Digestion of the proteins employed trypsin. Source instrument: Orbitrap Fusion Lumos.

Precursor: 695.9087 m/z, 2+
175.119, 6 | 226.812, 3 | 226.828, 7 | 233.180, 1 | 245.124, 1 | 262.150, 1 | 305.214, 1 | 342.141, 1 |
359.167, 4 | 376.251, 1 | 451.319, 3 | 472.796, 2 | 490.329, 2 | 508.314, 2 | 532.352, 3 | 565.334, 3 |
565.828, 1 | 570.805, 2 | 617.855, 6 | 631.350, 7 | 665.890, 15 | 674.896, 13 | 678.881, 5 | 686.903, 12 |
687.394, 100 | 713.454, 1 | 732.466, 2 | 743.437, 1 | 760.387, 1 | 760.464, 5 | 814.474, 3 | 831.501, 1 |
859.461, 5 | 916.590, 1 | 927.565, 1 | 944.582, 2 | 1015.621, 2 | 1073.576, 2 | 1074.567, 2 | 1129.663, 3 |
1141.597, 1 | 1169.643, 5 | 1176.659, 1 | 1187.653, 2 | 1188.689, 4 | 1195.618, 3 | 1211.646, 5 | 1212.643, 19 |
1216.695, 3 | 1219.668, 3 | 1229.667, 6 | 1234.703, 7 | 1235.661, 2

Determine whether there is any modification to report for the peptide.
Yes - a TMTpro tag on the N-terminus.

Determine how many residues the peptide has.
Peptide length = 10 residues.

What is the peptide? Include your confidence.
(tmtpro)-ARVEALANSR
Conf.: 0.99
Runners-up: none

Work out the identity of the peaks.
175.119  y1
262.150  y2
631.350  y6
760.387  y7
859.461  y8
376.251  b1
532.352  b2
760.464  b4
831.501  b5
944.582  b6
472.796  b6++
1015.621  b7
508.314  b7++
1129.663  b8
565.334  b8++
1216.695  b9
245.124  y2-NH3
359.167  y3-NH3
743.437  b4-NH3
814.474  b5-NH3
927.565  b6-NH3
732.466  a4
916.590  a6
686.903  precursor-H2O++
687.394  precursor-NH3++
305.214  cleaved tag

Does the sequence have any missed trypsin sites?
After R2; 1 in total.

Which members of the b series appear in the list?
b1, b2, b4, b5, b6, b7, b8 and b9.

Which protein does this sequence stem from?
Major outer membrane protein (Bd0427, Q6MQN4), residues 23 to 32.

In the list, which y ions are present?
y1, y2, y6, y7 and y8.